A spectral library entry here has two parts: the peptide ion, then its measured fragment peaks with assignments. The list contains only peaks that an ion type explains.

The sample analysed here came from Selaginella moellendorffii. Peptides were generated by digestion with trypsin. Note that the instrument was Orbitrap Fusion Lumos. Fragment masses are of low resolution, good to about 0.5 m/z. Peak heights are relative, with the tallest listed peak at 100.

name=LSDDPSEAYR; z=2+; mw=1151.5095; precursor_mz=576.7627
* 409.32 -> 7 = y3+
* 431.33 -> 26 = b4+
* 432.32 -> 6 = b4+ M+1
* 528.36 -> 5 = b5+
* 538.49 -> 5 = y4+
* 568.09 -> 100 = precursor-H2O++
* 722.56 -> 58 = y6+
* 723.45 -> 23 = y6+ M+1
* 744.46 -> 8 = b7+
* 837.59 -> 13 = y7+
* 838.66 -> 5 = y7+ M+1
* 952.63 -> 48 = y8+
* 953.72 -> 12 = y8+ M+1
* 1039.71 -> 12 = y9+
* 1040.73 -> 6 = y9+ M+1
Estimated confidence: 99%

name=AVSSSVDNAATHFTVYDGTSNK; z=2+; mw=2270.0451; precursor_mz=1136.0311
* 506.39 -> 36 = y5+
* 621.49 -> 19 = y6+
* 784.60 -> 48 = y7+
* 883.71 -> 31 = y8+
* 964.27 -> 47 = y18++
* 984.66 -> 54 = y9+
* 998.77 -> 20 = y19-H2O++
* 1007.78 -> 36 = y19++
* 1051.31 -> 77 = y20++
* 1268.89 -> 73 = y11+
* 1269.86 -> 37 = y11+ M+1
* 1288.02 -> 51 = b13+
* 1369.95 -> 57 = y12+
* 1371.99 -> 24 = b14-NH3+
* 1389.09 -> 30 = b14+
* 1441.03 -> 67 = y13+
* 1442.02 -> 25 = y13+ M+1
* 1488.04 -> 62 = b15+
* 1512.08 -> 25 = y14+
* 1626.05 -> 42 = y15+
* 1741.13 -> 28 = y16+
* 1766.19 -> 100 = b17+
* 1767.16 -> 71 = b17+ M+1
Estimated confidence: 99%

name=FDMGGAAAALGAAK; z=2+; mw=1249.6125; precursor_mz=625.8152
* 263.20 -> 14 = b2+
* 346.34 -> 18 = y4+
* 451.30 -> 11 = b4+
* 459.43 -> 23 = y5+
* 494.99 -> 74 = y12++
* 508.34 -> 12 = b5+
* 530.49 -> 48 = y6+
* 531.59 -> 11 = y6+ M+1
* 579.36 -> 38 = b6+
* 580.30 -> 9 = b6+ M+1
* 601.53 -> 76 = y7+
* 602.58 -> 20 = y7+ M+1
* 616.85 -> 85 = precursor-H2O++
* 632.33 -> 8 = b7-H2O+
* 650.43 -> 30 = b7+
* 651.49 -> 14 = b7+ M+1
* 672.57 -> 94 = y8+
* 673.56 -> 28 = y8+ M+1
* 703.49 -> 8 = b8-H2O+
* 721.47 -> 24 = b8+
* 722.57 -> 11 = b8+ M+1
* 743.63 -> 36 = y9+
* 744.68 -> 11 = y9+ M+1
* 792.54 -> 20 = b9+
* 800.67 -> 49 = y10+
* 801.63 -> 23 = y10+ M+1
* 857.70 -> 100 = y11+
* 858.67 -> 42 = y11+ M+1
* 887.66 -> 12 = b10-H2O+
* 888.82 -> 8 = b10-H2O+ M+1
* 905.61 -> 25 = b10+
* 906.58 -> 9 = b10+ M+1
* 962.65 -> 13 = b11+
* 988.77 -> 66 = y12+
* 989.72 -> 27 = y12+ M+1
* 1033.66 -> 14 = b12+
* 1103.82 -> 9 = y13+
* 1104.81 -> 12 = b13+
Estimated confidence: 99%

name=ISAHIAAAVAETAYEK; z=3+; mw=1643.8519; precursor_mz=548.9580
* 276.32 -> 14 = y2+
* 406.34 -> 44 = y7++
* 417.95 -> 74 = b9++
* 439.38 -> 30 = y3+
* 453.42 -> 100 = b10++
* 455.84 -> 30 = y8++
* 510.49 -> 25 = y4+
* 517.86 -> 47 = b11++
* 568.40 -> 38 = b12++
* 611.34 -> 43 = y5+
* 735.71 -> 33 = b8+
* 736.66 -> 17 = b8+ M+1
* 740.58 -> 71 = y6+
* 741.62 -> 36 = y6+ M+1
* 750.33 -> 27 = b15++
* 811.65 -> 81 = y7+
* 812.55 -> 26 = y7+ M+1
* 834.66 -> 79 = b9+
* 835.68 -> 15 = b9+ M+1
Estimated confidence: 99%

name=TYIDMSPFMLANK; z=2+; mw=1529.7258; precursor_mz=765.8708
* 265.19 -> 12 = b2+
* 445.39 -> 13 = y4+
* 493.42 -> 14 = b4+
* 576.56 -> 9 = y5+
* 606.53 -> 9 = b5-H2O+
* 624.45 -> 26 = b5+
* 634.12 -> 37 = y11++
* 693.55 -> 12 = b6-H2O+
* 711.50 -> 28 = b6+
* 712.50 -> 11 = b6+ M+1
* 715.75 -> 8 = y12++
* 756.81 -> 38 = precursor-H2O++
* 820.68 -> 75 = y7+
* 821.68 -> 29 = y7+ M+1
* 907.66 -> 100 = y8+
* 908.68 -> 31 = y8+ M+1
* 1038.76 -> 34 = y9+
* 1039.79 -> 15 = y9+ M+1
* 1086.71 -> 14 = b9+
* 1153.78 -> 84 = y10+
* 1154.82 -> 30 = y10+ M+1
* 1199.77 -> 17 = b10+
* 1266.91 -> 64 = y11+
* 1267.85 -> 27 = y11+ M+1
* 1270.78 -> 10 = b11+
Estimated confidence: 99%